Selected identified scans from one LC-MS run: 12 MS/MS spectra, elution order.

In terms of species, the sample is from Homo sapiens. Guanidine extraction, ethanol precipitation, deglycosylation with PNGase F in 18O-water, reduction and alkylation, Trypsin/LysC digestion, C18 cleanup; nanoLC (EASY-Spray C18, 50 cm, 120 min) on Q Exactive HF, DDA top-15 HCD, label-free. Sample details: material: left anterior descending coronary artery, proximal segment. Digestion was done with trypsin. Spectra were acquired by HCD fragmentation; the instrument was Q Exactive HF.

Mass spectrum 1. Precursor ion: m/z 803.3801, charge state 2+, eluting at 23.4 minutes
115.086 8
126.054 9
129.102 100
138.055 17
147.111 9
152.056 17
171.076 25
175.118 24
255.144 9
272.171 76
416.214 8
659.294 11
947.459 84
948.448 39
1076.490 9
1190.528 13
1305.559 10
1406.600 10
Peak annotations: y1 +R at 175.118, y2 +P at 272.171, y8 at 947.459, y9 +E at 1076.490, y10 +N at 1190.528, y11 +D at 1305.559, y12 +T at 1406.600, b4 at 416.214, b6 +NE at 659.294, y2-17 at 255.144
Candidate sequences:
1. KATDNEPSQFSEPR - confident

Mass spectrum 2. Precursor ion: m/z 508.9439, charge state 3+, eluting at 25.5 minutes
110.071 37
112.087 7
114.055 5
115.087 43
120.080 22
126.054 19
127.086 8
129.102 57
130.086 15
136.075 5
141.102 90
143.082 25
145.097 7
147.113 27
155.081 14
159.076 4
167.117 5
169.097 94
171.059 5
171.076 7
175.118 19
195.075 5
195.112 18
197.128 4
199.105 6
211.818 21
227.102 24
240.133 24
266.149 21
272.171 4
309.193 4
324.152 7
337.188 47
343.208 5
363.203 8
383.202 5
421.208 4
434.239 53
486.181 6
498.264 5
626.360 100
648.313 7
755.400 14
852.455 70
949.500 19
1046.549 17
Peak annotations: y1 +K at 147.113, y5 at 626.360, y6 +E at 755.400, y7 +P at 852.455, y8 +P at 949.500, y9 +P at 1046.549, b2 +AA at 143.082, b3 +P at 240.133, y1-18 at 129.102, y1-17 at 130.086, a2 at 115.087, PAP internal at 266.149, PPE internal at 324.152, APAP internal at 337.188, PAPP internal at 363.203, PER internal at 383.202, PPPE internal at 421.208, PAPAP internal at 434.239, immonium R-17 at 112.087
Candidate sequences:
1. AAPAPAPPPEPERPK - confident

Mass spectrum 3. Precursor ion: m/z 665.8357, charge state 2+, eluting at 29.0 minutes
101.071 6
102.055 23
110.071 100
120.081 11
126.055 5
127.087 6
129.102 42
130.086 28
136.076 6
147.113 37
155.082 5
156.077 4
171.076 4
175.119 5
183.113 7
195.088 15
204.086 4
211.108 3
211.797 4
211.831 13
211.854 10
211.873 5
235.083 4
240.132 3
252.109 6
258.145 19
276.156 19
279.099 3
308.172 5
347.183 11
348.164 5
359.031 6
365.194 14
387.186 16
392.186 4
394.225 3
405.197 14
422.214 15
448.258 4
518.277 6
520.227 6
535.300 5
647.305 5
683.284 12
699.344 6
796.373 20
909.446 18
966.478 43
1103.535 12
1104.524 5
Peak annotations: y1 +K at 147.113, y2 +E at 276.156, y3 +E at 405.197, y4 +D at 520.227, y5 +Y at 683.284, y6 +L at 796.373, y7 +I at 909.446, y8 +G at 966.478, y9 +H at 1103.535, b3 +INH at 365.194, b4 +G at 422.214, b5 +I at 535.300, y1-18 at 129.102, y1-17 at 130.086, y2-18 at 258.145, y3-18 at 387.186, b2-17 at 211.108, b3-18 at 347.183, b3-17 at 348.164, b5-17 at 518.277, HG internal at 195.088, NH internal at 252.109, YD internal at 279.099, HGI internal at 308.172, immonium E at 102.055, immonium H at 110.071, immonium Y at 136.076
Candidate sequences:
1. INHGILYDEEK - confident

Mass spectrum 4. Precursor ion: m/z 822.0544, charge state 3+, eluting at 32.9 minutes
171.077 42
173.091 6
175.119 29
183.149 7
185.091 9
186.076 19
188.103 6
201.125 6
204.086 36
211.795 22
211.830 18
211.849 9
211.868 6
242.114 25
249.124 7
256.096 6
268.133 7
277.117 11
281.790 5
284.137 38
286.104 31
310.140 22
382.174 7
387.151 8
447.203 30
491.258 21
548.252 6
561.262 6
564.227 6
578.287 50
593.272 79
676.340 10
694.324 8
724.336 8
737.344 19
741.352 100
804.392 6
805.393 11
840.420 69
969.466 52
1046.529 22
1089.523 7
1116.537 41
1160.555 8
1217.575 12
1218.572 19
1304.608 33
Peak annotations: y1 +R at 175.119, y4 +STQ at 491.258, y5 +S at 578.287, y6 +Y at 741.352, y7 +V at 840.420, y8 +E at 969.466, y9 +F at 1116.537, y10 +T at 1217.575, y11 +S at 1304.608, b10 at 1089.523, b11 +A at 1160.555, y5-17 at 561.262, y6-17 at 724.336, TA internal at 173.091, TF internal at 249.124, FE internal at 277.117
Candidate sequences:
1. RKEEEGTTGTASTFEVYSSTQR - probable

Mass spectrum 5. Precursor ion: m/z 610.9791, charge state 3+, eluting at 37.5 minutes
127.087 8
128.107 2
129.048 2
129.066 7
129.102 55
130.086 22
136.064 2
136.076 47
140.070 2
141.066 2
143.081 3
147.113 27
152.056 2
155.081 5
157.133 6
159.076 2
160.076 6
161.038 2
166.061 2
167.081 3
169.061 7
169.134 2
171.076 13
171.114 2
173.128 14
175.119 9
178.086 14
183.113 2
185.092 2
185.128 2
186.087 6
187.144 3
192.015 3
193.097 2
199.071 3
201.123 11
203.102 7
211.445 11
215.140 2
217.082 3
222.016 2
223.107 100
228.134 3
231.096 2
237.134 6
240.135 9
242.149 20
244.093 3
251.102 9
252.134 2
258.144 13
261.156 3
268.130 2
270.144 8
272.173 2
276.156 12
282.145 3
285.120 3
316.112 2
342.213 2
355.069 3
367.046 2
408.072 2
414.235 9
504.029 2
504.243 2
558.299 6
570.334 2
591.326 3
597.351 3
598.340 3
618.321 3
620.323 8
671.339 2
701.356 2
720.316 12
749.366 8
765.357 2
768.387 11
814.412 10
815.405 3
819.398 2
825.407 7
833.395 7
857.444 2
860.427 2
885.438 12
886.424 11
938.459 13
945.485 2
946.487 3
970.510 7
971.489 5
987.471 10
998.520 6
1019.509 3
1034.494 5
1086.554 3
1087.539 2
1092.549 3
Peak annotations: y1 +K at 147.113, y2 +N at 261.156, y4 +NE at 504.243, y6 +SE at 720.316, y7 +I at 833.395, y8 +L at 946.487, b6 at 598.340, b8 +SE at 814.412, b9 +A at 885.438, b10 +L at 998.520, y1-18 at 129.102, y1-17 at 130.086, y7-18 at 815.405, b2-17 at 237.134, a6 at 570.334, a9 at 857.444
Candidate sequences:
1. RPSSGISEALISENENK - confident

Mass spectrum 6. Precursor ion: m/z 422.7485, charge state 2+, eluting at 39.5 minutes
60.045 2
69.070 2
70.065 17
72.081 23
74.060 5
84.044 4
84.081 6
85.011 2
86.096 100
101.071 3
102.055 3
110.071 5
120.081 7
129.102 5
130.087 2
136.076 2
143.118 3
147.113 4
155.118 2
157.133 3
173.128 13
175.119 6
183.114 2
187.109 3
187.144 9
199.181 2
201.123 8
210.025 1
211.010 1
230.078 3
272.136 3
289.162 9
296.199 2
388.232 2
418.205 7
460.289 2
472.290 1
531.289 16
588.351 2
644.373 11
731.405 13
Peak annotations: y1 +R at 175.119, y2 +N at 289.162, y3 +E at 418.205, y4 +L at 531.289, y5 +I at 644.373, y6 +S at 731.405, b2 +LS at 201.123, y2-17 at 272.136, b2-18 at 183.114, b3-18 at 296.199, a2 at 173.128, immonium S at 60.045, immonium E-18 at 84.044, immonium L/I at 86.096, immonium E at 102.055
Candidate sequences:
1. LSILENR - confident

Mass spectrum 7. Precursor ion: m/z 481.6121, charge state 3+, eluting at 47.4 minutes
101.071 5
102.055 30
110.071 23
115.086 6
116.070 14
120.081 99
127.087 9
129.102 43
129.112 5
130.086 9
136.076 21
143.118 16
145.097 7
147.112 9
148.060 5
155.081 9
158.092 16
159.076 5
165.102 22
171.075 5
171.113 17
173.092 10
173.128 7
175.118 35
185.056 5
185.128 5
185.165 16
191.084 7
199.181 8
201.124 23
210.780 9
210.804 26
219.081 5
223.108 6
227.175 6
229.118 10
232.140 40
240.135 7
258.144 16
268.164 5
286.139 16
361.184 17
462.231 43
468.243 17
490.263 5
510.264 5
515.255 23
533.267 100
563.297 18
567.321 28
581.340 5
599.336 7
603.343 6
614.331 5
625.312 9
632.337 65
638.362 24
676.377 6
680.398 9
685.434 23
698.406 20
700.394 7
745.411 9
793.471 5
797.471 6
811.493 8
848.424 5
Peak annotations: y1 +R at 175.118, y2 +G at 232.140, y3 +E at 361.184, y4 +T at 462.231, y5 +A at 533.267, y6 +V at 632.337, y7 +L at 745.411, b2 +EK at 258.144, b6 at 698.406, b7 +L at 811.493, y1-17 at 158.092, y4-17(2+) at 223.108, y5-18 at 515.255, y6-18 at 614.331, b2-18 at 240.135, b4-18 at 468.243, b6-18 at 680.398, b7-18 at 793.471, a1 at 102.055, VA-28 internal at 143.118, AT-28 internal at 145.097, AT-18 internal at 155.081, VA internal at 171.113, AT internal at 173.092, LL-28 internal at 199.181, EV-28 internal at 201.124, LL internal at 227.175, EV internal at 229.118, immonium R at 129.112
Candidate sequences:
1. EKEVVLLVATEGR - confident

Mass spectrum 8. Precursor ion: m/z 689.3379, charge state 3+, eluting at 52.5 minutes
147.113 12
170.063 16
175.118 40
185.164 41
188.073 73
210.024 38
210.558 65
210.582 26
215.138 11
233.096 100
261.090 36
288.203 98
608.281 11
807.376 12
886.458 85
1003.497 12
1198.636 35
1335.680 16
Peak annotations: y1 +R at 175.118, y2 +L at 288.203, y8 at 886.458, y11 +AQL at 1198.636, y12 +H at 1335.680, b2 +ME at 261.090, a2 at 233.096
Candidate sequences:
1. MEGGGAEVHAQLPSLEGDLR - probable

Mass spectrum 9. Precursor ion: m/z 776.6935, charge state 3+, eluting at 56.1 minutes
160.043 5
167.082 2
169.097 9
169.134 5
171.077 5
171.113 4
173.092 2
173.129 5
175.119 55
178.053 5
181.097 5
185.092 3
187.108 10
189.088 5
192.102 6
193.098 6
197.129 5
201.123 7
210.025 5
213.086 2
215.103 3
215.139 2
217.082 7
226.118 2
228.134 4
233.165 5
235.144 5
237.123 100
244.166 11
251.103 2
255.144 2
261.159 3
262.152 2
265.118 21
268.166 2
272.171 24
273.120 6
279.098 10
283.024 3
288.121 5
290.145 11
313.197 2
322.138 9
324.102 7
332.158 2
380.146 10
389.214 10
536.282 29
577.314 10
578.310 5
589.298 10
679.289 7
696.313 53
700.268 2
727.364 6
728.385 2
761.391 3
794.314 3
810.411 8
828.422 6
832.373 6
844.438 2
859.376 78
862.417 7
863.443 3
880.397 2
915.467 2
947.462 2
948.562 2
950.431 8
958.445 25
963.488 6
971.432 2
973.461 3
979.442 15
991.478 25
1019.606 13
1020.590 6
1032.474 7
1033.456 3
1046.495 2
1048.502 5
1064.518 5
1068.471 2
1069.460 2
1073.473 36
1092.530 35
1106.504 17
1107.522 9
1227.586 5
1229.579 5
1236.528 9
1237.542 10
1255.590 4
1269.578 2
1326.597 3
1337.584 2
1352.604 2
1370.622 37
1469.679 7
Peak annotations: y1 +R at 175.119, y2 +D at 290.145, y3 +V at 389.214, y4 +F at 536.282, y5 +C[+57.0215] at 696.313, y6 +Y at 859.376, y7 +V at 958.445, y8 +D at 1073.473, y9 +Y at 1236.528, y10 +T at 1337.584, y17(2+) at 1032.474, b2 +TY at 265.118, b3 +G at 322.138, b5 +VR at 577.314, b7 +PS at 761.391, b9 +TE at 991.478, b10 +T at 1092.530, b11 +Y at 1255.590, b12 +D at 1370.622, b13 +V at 1469.679, y2-17 at 273.120, y5-17 at 679.289, b8-18 at 844.438, b12-18 at 1352.604, b18-18(2+) at 1068.471, a2 at 237.123, a9 at 963.488, PS-18 internal at 167.082, ST-18 internal at 171.077, PS internal at 185.092, DV-28 internal at 187.108, ST internal at 189.088, DV internal at 215.103, YD-28 internal at 251.103, YD internal at 279.098, GVR internal at 313.197, YC[+57.0215] internal at 324.102, TYD internal at 380.146, y9 M+1 at 1237.542
Candidate sequences:
1. TYGVRPSTETYDVYC[+57.0215]FVDR - confident

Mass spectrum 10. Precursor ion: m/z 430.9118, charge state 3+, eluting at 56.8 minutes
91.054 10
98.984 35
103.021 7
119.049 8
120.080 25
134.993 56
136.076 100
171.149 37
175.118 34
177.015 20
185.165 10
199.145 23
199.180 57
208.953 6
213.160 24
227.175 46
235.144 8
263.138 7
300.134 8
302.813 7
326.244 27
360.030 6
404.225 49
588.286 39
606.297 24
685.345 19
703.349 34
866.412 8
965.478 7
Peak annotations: y1 +R at 175.118, y7 at 965.478, b2 +LL at 227.175, b3 +V at 326.244, a2 at 199.180
Candidate sequences:
1. LLVHQRMHTR - probable

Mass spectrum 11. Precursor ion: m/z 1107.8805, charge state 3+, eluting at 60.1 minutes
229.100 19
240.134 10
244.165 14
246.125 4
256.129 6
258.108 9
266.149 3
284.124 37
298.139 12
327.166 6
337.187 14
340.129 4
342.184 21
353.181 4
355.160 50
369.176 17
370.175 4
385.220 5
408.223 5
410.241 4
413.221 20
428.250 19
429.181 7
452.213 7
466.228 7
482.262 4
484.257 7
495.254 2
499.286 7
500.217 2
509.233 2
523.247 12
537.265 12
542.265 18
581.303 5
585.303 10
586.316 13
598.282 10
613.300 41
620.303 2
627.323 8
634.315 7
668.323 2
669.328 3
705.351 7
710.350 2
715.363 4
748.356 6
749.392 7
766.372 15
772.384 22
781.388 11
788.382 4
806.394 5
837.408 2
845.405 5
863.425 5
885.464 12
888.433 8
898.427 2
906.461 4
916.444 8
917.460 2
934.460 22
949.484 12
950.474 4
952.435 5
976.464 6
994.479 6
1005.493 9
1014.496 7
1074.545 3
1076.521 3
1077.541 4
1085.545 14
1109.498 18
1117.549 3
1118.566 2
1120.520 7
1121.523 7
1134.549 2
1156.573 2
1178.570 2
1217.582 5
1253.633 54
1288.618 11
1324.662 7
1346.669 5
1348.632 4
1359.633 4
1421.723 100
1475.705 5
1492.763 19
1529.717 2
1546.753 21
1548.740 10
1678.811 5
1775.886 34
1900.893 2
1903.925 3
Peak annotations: y2 +PK at 244.165, y4 +PS at 428.250, y5 +A at 499.286, y6 +S at 586.316, y7 +E at 715.363, y8 +G at 772.384, y9 +L at 885.464, y10 +E at 1014.496, y11 +A at 1085.545, y12 +A at 1156.573, y13 +P at 1253.633, y13(2+) at 627.323, y14 +A at 1324.662, y15 +P at 1421.723, y16 +A at 1492.763, y18 +GE at 1678.811, y19 +P at 1775.886, y19(2+) at 888.433, y21 +GA at 1903.925, b3 +AEP at 298.139, b4 +M at 429.181, b5 +L at 542.265, b6 +A at 613.300, b7 +P at 710.350, b8 +A at 781.388, b10 +PA at 949.484, b12 +PA at 1117.549, b16 at 1475.705, b17 +A at 1546.753, b21 at 1900.893, y4-18 at 410.241, y5-17 at 482.262, y22-17(2+) at 994.479, y26-17(2+) at 1178.570, y30-17(2+) at 1346.669, a6 at 585.303, PM internal at 229.100, APA internal at 240.134, SAP internal at 256.129, GEA internal at 258.108, PAP internal at 266.149, PGE internal at 284.124, TGAP internal at 327.166, APAP internal at 337.187, PML internal at 342.184, APSP internal at 353.181, APGE internal at 355.160, APAE internal at 369.176, PAPAA internal at 408.223, PMLA internal at 413.221, PGEAP internal at 452.213, PAPAE internal at 466.228, PGEAPA internal at 523.247, PAPAEA internal at 537.265
Candidate sequences:
1. AEPMLAPAPAPAEATGAPGEAPAPAAELGESAPSPK - confident

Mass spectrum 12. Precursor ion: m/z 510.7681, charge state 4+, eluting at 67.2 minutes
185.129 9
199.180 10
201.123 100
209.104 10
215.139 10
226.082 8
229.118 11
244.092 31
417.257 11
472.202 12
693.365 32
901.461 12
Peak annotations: y3 +NRK at 417.257, y5 +FE at 693.365, y7 +AH at 901.461, b2 +DL at 229.118, b4 +NE at 472.202, a2 at 201.123, AL internal at 185.129, AH internal at 209.104, NE-18 internal at 226.082, NE internal at 244.092
Candidate sequences:
1. DLNELQALIEAHFENRK - probable